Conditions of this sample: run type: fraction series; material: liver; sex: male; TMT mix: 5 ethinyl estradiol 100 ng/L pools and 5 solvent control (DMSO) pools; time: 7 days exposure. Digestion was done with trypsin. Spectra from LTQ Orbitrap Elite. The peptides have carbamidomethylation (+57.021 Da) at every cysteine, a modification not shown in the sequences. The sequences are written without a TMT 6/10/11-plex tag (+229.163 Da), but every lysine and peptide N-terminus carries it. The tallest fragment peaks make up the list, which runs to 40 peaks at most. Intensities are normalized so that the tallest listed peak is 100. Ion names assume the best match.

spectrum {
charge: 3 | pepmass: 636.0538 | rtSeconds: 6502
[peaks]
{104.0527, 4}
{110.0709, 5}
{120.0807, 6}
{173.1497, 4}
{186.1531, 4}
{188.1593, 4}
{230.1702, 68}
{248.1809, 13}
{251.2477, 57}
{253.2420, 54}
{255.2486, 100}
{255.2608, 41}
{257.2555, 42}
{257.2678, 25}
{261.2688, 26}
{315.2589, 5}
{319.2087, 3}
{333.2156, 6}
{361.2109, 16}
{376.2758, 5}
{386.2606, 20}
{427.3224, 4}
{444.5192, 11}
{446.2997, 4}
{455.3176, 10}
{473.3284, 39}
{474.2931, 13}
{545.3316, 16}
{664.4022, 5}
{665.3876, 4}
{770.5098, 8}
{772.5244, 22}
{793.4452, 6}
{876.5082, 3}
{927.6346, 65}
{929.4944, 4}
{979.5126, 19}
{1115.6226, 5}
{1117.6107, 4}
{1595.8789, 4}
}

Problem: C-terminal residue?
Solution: Lysine, written K.

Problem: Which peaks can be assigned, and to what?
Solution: 376.2758 = y1; 473.3284 = y2; 927.6346 = y4; 361.2109 = b1; 474.2931 = b2; 545.3316 = b3; 793.4452 = b5; 979.5126 = b7; 455.3176 = y2-18; 333.2156 = a1; 446.2997 = a2; 104.0527 = immonium M; 120.0807 = immonium F; 230.1702 = cleaved tag

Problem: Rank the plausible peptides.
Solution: MLAFTADPKPK
ID confidence: secure

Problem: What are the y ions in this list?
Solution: y1, y2 and y4.